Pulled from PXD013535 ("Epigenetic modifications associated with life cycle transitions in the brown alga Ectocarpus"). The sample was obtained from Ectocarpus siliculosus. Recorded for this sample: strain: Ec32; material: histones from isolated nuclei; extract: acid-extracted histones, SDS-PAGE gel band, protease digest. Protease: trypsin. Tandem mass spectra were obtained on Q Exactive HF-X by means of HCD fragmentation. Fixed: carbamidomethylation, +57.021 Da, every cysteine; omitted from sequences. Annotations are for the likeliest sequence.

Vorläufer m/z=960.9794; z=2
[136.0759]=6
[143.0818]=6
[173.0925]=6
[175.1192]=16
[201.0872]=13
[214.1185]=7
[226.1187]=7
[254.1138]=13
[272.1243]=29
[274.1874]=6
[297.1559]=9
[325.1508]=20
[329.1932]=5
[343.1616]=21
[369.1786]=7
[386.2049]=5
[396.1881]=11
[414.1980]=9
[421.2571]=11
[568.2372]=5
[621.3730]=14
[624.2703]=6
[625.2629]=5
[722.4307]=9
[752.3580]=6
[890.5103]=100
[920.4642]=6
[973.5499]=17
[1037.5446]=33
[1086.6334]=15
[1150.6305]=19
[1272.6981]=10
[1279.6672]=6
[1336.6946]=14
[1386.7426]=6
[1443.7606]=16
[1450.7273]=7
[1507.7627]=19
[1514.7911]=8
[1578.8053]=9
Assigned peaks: [(175.1192, "y1 +R"), (274.1874, "y2 +V"), (421.2571, "y3 +F"), (621.3730, "y5 +SL"), (890.5103, "y8 +PAT"), (1037.5446, "y9 +M(+15.99)"), (1150.6305, "y10 +I"), (1279.6672, "y11 +E"), (1336.6946, "y12 +G"), (1450.7273, "y13 +N"), (1507.7627, "y14 +G"), (1578.8053, "y15 +A"), (201.0872, "b2 +EA"), (272.1243, "b3 +A"), (343.1616, "b4 +A"), (414.1980, "b5 +A"), (973.5499, "y9-CH4SO"), (1086.6334, "y10-CH4SO"), (1272.6981, "y12-CH4SO"), (1386.7426, "y13-CH4SO"), (1443.7606, "y14-CH4SO"), (1514.7911, "y15-CH4SO"), (254.1138, "b3-H2O"), (325.1508, "b4-H2O"), (396.1881, "b5-H2O"), (568.2372, "b7-NH3"), (624.2703, "b8-H2O"), (625.2629, "b8-NH3"), (173.0925, "a2"), (386.2049, "a5"), (143.0818, "int(AA)"), (214.1185, "int(AAA)")]
Likeliest peptide: EAAAAGNGEIM(+15.99)PATSLFVR (prob. 99%)
Modified residues: oxidation on M11; Formula: C82H133N23O28S; Precursor error: +1.6 ppm; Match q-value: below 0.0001; Protein match: Uncharacterized protein (Esi_0134_0019, D7FJI2); Protein's organism: Ectocarpus siliculosus; Neutral mass: 1919.944 Da